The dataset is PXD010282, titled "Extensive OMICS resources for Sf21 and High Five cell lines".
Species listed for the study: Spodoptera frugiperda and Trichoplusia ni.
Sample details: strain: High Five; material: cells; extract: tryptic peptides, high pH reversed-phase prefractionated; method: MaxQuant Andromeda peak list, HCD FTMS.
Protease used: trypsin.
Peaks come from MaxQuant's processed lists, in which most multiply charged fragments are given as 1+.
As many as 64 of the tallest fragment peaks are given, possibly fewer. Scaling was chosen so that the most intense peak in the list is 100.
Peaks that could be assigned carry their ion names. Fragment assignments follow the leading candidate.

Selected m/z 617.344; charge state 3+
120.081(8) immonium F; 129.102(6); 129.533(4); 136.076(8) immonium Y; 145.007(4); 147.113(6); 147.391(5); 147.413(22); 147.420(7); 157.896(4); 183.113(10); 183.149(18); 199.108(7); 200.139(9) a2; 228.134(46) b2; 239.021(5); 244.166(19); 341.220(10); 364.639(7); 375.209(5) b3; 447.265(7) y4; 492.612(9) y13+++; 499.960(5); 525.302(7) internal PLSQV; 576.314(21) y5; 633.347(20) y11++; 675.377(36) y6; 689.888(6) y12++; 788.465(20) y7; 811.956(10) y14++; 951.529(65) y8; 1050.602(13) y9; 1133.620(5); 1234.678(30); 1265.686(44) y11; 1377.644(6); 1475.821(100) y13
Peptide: LNFPLSQVYIVEGSKR, high, 99%
PTMs: none
Monoisotopic mass: 1849.0098 Da
Share of listed intensity explained: 71%
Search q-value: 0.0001
Source protein: CAAX prenyl protease (LOC113497901, A0A7E5VZI2)
Residues: 234-249
Taxon: Trichoplusia ni
Residues whose order the peaks leave open: L1-N2, S6-Q7, G13-R16